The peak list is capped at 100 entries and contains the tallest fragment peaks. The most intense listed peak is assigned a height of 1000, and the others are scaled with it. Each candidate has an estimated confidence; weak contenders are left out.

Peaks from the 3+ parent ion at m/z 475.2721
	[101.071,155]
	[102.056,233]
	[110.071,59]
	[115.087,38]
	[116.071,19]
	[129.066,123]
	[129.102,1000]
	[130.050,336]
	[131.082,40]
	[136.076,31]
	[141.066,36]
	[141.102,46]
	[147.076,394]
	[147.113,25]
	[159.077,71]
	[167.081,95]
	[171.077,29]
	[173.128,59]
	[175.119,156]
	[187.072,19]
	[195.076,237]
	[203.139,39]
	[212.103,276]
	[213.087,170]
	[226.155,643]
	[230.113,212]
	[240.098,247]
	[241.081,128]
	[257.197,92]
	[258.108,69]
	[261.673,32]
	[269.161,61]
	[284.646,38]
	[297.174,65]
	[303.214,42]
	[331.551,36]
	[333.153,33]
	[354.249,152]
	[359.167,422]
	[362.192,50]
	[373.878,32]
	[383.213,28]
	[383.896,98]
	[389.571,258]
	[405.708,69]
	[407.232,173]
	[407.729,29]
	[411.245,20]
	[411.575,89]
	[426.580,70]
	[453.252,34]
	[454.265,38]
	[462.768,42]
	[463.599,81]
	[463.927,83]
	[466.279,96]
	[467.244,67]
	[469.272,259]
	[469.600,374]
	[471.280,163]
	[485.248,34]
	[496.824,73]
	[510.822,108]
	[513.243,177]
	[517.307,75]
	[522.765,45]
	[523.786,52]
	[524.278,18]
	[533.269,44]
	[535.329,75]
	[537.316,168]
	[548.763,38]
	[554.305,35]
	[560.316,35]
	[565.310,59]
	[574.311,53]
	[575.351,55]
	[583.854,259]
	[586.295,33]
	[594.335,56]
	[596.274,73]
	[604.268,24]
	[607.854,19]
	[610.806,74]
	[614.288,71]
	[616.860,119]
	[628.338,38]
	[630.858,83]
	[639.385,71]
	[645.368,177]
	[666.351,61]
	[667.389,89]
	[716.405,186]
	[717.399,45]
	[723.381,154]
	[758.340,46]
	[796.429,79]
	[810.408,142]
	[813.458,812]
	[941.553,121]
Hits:
1. QEPKKPAQRTIQ (0.99)
PTMs: none; Elemental formula: C61H106N20O19; Precursor error: +0.1 ppm; Backbone bonds with an ion: 8 of 11; From protein: Testis-specific H1 histone (H1-7, Q75WM6); Position in protein: 244-255; Taxon: Homo sapiens
Peak labels:
a1	101.071
Imm-E	102.056
y1-H2O	129.066
y1-NH3	130.050
y1	147.076
a2	230.113
b2-H2O	240.098
b2-NH3	241.081
b2	258.108
b5-H2O++	297.174
PKK internal	354.249
y10+++	389.571
y7++	407.232
y8-NH3++	462.768
prec-H2O+++	469.272
prec-NH3+++	469.600
y8++	471.280
y4	517.307
b9-NH3++	523.786
y9++	535.329
PAQRT internal	554.305
b10-NH3++	574.311
y10++	583.854
y5-NH3	628.338
b11-NH3++	630.858
y5	645.368
PAQRTI internal	667.389
y6	716.405
y7-NH3	796.429
y7	813.458
y8	941.553

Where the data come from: The sample was prepared from Homo sapiens. The sample: material: ejaculated spermatozoa. The spectra were recorded with HCD fragmentation.